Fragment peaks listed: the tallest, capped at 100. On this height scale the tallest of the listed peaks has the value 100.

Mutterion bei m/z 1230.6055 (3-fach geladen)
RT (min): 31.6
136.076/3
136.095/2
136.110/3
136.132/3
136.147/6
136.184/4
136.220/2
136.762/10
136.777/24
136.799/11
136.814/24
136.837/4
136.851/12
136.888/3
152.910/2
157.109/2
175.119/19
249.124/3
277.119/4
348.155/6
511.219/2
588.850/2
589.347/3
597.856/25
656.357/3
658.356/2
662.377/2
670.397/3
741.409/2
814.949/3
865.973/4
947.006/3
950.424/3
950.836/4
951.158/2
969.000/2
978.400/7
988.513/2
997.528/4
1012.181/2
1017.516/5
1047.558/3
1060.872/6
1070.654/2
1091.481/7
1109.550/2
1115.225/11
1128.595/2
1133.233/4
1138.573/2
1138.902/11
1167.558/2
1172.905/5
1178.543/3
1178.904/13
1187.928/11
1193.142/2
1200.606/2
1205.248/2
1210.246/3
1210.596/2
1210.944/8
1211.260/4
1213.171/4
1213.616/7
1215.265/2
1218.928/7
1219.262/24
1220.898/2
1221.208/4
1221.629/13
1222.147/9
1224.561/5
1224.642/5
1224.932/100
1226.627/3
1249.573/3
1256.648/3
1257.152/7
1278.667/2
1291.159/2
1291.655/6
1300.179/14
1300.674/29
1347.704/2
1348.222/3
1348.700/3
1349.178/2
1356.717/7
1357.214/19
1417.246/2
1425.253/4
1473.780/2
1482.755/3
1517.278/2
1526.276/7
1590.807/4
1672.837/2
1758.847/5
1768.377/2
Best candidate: EFAYESNHLSAGQYVTYTFSAEPSAIRPIRER (99%)
Chemical formula: C165H245N45O52
Error: +1.0 ppm
Bonds covered: 17 of 31
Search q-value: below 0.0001
Source protein: Small ribosomal subunit protein bS6 (rpsF, B2UL25)
Residues: 47-78
Species: Akkermansia muciniphila
Observed mass: 3688.795 Da
Order taken from the database: E1-F2, E5-N7, G12-Q13, Y14-V15, Y17-T18, S20-A21, P23-R27, P28-E31
Peaks accounted for: 175.119 [y1 +R], 670.397 [y5], 597.856 [y10 2+], 662.377 [y11 2+ +E], 741.409 [y13 2+ +SA], 814.949 [y14 2+ +F], 947.006 [y16 2+ +YT], 997.528 [y17 2+ +T], 1128.595 [y19 2+ +YV], 1256.648 [y22 2+ +AGQ], 1300.179 [y23 2+ +S], 1356.717 [y24 2+ +L], 1425.253 [y25 2+ +H], 1138.573 [y30 3+], 277.119 [b2 +EF], 348.155 [b3 +A], 511.219 [b4 +Y], 978.400 [b8], 1091.481 [b9 +L], 1249.573 [b11 +SA], 157.109 [y1-H2O], 588.850 [y10-H2O 2+], 589.347 [y10-NH3 2+], 988.513 [y17-H2O 2+], 1291.159 [y23-H2O 2+], 1291.655 [y23-NH3 2+], 1347.704 [y24-H2O 2+], 1348.222 [y24-NH3 2+], 1517.278 [y27-NH3 2+], 249.124 [a2], 1224.932 [precursor-NH3 3+], 136.076 [immonium Y], 1257.152 [y22 2+ M+1], 1300.674 [y23 2+ M+1], 1357.214 [y24 2+ M+1]

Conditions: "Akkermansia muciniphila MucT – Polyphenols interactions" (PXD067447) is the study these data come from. This one is from Akkermansia muciniphila ATCC BAA-835. Peptides were produced with trypsin as the protease. The spectra come from Orbitrap Exploris 480, and fragmentation was by HCD.